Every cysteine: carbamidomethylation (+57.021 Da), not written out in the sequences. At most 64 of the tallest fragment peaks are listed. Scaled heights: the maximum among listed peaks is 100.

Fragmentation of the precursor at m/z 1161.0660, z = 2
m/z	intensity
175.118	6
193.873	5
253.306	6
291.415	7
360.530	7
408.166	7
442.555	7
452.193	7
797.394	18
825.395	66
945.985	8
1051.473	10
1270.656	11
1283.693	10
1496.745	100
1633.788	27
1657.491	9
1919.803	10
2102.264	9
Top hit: LKDAMEHPEKEEYANFTIR
Confidence: low, 60%
Precursor neutral mass: 2320.117 Da
Peaks accounted for: 175.118 -> y1, 1270.656 -> y10, 1496.745 -> y12, 1633.788 -> y13, 825.395 -> b7, 1051.473 -> b9, 797.394 -> a7

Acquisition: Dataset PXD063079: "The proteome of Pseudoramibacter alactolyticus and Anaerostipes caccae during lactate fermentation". Organisms in this study: Anaerostipes caccae and Pseudoramibacter alactolyticus. The sample: material: cells; time: mid-exponential phase. The peptides come from proteins digested with trypsin. Mass spectrometer Q Exactive, fragmentation HCD.